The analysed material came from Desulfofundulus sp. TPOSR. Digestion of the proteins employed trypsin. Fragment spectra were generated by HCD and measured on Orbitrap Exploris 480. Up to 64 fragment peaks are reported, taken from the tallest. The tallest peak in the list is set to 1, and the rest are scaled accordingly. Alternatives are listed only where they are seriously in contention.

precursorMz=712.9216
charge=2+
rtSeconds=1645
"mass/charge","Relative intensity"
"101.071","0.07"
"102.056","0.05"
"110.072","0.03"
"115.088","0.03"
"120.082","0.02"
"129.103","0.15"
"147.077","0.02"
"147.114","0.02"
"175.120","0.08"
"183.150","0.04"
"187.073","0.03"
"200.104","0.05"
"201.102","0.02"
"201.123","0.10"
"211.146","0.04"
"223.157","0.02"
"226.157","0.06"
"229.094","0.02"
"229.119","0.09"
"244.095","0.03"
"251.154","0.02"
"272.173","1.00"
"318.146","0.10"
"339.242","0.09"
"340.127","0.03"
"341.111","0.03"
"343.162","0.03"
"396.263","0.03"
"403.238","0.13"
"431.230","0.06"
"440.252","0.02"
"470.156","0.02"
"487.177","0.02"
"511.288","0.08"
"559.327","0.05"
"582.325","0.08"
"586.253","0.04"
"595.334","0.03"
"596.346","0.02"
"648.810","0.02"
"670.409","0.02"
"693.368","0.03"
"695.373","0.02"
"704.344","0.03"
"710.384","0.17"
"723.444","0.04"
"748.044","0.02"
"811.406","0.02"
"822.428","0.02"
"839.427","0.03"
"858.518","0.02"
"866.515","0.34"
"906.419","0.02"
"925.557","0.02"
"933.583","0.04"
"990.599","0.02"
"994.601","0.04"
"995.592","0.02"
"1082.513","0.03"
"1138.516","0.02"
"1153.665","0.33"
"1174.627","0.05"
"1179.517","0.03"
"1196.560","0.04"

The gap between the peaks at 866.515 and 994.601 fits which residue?
The residue mass of lysine (K) is 128.095, which matches the gap of 128.086.

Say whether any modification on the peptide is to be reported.
Modifications to report: none.

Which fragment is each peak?
y(1)+	175.120
y(2)+	272.173
y(8)+	866.515
y(9)+	994.601
b(3)+	318.146
b(4)+	431.230
b(5)+	559.327
b(9)+	925.557
b(11)+	1153.665
y(5)-NH3+	596.346
a(4)+	403.238
int. PL-CO	183.150
int. ID-CO	201.123
int. PL	211.146
int. KP	226.157
int. ID	229.119
int. PLK	339.242
int. GPLK	396.263

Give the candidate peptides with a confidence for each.
YGPLKPVGLIDPR, very strong

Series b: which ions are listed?
b3, b4, b5, b9 and b11.

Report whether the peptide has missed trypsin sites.
No missed sites.

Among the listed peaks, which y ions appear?
y1, y2, y8 and y9.

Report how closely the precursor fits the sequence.
Using the theoretical m/z of 712.9166, one obtains an error of +7.0 ppm.